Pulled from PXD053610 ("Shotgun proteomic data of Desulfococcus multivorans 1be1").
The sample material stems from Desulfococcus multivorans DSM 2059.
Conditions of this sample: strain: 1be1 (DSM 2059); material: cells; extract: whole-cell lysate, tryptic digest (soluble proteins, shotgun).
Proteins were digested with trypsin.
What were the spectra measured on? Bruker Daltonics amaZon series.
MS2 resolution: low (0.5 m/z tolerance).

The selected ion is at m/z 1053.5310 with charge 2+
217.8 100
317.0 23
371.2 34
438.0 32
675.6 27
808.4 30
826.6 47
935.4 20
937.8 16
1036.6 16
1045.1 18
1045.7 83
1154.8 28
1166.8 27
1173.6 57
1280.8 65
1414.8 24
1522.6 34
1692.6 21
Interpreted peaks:
- 217.8: y2
- 1280.8: y12
- 826.6: b8
- 371.2: a4
- 1522.6: y14
- 808.4: b8-H2O
- 675.6: y7
- 1414.8: b13-NH3
- 317.0: y3
- 935.4: y9
- 1036.6: y10
Assignment: VVTVQGEIDETPYTVTGVAK (fairly confident)
Modifications: none; Cleavages seen: 7 of 19; Source protein: Arginine biosynthesis bifunctional protein ArgJ (argJ, S7V301); Protein's organism: Desulfococcus multivorans; Order taken from the database: V1-G6, E7-I8, D9-E10, P12-Y13, T14-G17, A19-K20